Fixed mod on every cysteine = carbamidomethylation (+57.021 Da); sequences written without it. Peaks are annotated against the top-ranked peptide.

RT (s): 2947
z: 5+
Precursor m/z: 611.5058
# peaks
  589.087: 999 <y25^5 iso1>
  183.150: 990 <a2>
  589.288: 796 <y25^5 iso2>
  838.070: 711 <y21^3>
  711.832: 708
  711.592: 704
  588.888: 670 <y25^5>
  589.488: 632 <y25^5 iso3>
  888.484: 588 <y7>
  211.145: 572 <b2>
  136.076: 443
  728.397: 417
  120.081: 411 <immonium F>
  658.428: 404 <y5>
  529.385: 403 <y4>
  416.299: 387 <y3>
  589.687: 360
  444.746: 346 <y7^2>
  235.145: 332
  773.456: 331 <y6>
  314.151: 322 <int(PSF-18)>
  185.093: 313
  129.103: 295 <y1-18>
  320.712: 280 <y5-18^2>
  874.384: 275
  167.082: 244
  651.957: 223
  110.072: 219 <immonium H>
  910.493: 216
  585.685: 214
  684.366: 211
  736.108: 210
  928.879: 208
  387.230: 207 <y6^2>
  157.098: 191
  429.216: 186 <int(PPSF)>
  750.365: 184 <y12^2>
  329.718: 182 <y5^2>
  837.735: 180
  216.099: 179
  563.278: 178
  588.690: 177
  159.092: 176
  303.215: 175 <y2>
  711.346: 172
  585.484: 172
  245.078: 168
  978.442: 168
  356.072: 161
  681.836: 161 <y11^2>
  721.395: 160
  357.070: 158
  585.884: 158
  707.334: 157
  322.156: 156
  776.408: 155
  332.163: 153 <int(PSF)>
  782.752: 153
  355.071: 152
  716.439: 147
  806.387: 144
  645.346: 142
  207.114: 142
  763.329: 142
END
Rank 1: LPPSFPGNKDELMQHMDEVN(deam)DELIRK
Estimated probability: 90%
Could also be: none in contention
Modifications: deamidation on N20
Monoisotopic mass: 3052.4634 Da
Precursor error: +9.6 ppm
Explained intensity: 54%
Protein match: Epidermal growth factor receptor kinase substrate 8-like protein 2 (EPS8L2, Q9H6S3)
Position in protein: 575-600
Precursor neutral mass: 3052.493 Da

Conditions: organism=Homo sapiens. Protein digestion was performed with trypsin. Fragmentation by HCD.